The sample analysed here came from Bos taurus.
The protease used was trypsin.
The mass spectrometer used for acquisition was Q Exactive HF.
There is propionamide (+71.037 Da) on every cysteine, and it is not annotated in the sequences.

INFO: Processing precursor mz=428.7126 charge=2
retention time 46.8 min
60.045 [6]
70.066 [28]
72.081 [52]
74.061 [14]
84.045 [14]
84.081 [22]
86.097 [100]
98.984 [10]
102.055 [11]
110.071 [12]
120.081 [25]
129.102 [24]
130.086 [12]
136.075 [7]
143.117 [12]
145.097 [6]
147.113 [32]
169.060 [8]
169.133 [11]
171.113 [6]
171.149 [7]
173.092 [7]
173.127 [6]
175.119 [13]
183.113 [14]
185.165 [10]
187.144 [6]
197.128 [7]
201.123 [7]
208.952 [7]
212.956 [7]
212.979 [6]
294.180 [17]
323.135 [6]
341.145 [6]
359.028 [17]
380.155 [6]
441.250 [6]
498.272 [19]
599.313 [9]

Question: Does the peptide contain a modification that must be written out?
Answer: No, none.

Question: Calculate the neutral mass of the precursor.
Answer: The expression (m/z − 1.00728) × 2 evaluates to 855.411 Da.

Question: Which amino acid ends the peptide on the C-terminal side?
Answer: Lysine, i.e. K.

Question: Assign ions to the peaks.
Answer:
| m/z | ion |
|---|---|
| 147.113 | y1 +K |
| 294.180 | y2 +F |
| 441.250 | y3 +F |
| 498.272 | y4 +G |
| 599.313 | y5 +T |
| 129.102 | y1-18 |
| 130.086 | y1-17 |
| 169.060 | b2-18 |
| 341.145 | b4-18 |
| 102.055 | a1 |
| 74.061 | imm T |
| 84.045 | imm E-18 |
| 84.081 | imm K-17 |
| 120.081 | imm F |

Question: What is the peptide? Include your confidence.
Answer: EGATGFFK
Estimated confidence: very high, 99%

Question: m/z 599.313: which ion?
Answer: m/z 599.313 is labelled y5, which refers to the last 5 residues (TGFFK), charge 1+.

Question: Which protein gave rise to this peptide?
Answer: Vacuolar protein sorting 13 homolog A (VPS13A, F1MM35), residues 2987 to 2994.